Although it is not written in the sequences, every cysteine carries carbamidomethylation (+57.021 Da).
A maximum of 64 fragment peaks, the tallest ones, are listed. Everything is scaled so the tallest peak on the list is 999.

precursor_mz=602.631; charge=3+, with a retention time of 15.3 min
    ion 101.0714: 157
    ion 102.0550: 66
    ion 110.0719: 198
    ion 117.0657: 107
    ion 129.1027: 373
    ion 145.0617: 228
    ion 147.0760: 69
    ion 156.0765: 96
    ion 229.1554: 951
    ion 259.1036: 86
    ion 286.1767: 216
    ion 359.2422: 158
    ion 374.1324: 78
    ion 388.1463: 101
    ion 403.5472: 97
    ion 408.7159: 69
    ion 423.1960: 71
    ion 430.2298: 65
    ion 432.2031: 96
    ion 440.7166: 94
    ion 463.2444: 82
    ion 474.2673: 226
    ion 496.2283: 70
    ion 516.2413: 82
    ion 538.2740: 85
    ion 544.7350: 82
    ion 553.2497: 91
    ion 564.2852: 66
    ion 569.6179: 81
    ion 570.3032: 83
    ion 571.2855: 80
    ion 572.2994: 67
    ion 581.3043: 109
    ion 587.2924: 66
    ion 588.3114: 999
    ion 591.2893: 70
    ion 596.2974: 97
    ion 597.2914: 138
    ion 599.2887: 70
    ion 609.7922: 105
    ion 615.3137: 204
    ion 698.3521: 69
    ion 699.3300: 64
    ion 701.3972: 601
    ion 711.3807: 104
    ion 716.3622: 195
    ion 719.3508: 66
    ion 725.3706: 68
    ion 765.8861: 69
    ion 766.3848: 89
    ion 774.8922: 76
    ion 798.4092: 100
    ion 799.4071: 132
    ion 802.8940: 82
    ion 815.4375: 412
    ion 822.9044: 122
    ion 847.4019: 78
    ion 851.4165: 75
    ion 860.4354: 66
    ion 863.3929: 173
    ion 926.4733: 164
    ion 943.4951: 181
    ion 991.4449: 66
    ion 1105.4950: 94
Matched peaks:
359.2422 y3 +RLA
474.2673 y4 +D
588.3114 y5 +N
701.3972 y6 +L
815.4375 y7 +N
943.4951 y8 +Q
596.2974 y10 2+ +TM(+15.99)
145.0617 b2 +SG
259.1036 b3 +N
388.1463 b4 +E
516.2413 b5 +K
615.3137 b6 +V
716.3622 b7 +T
863.3929 b8 +M(+15.99)
432.2031 b8 2+
991.4449 b9 +Q
496.2283 b9 2+
1105.4950 b10 +N
553.2497 b10 2+
609.7922 b11 2+ +L
570.3032 y5-H2O
571.2855 y5-NH3
798.4092 y7-NH3
926.4733 y8-NH3
463.2444 y8-H2O 2+
587.2924 y10-H2O 2+
765.8861 y13-NH3 2+
822.9044 y14-NH3 2+
851.4165 y15-NH3 2+
597.2914 b6-H2O
698.3521 b7-H2O
699.3300 b7-NH3
423.1960 b8-H2O 2+
544.7350 b10-NH3 2+
117.0657 a2
101.0714 imm Q
102.0550 imm E
766.3848 y13-NH3 2+ M+1
Peptide call: SGNEKVTM(+15.99)QNLNDRLA
Confidence in the match: secure, 99%
Runners-up: none
Mods: oxidation on M8 | Observed mass: 1804.871 Da | Specificity: one end was not made by the enzyme | Residues the ladder does not order: S1-G2, R14-A16

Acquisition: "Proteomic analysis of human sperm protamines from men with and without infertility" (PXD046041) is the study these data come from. The sample material stems from Homo sapiens. Hypotonic sperm lysis, reduction/alkylation, HCl acid extraction and TCA precipitation of protamines; SDS-PAGE protamine 1/2 bands digested with trypsin, chymotrypsin or elastase; nanoLC C18 30 min gradient, Orbitrap Fusion Lumos data-dependent MS/MS. Sample conditions: material: sperm; extract: acid-extracted protamines, gel bands of protamine 1 and 2. Protease: chymotrypsin. Data were collected on Orbitrap Fusion Lumos.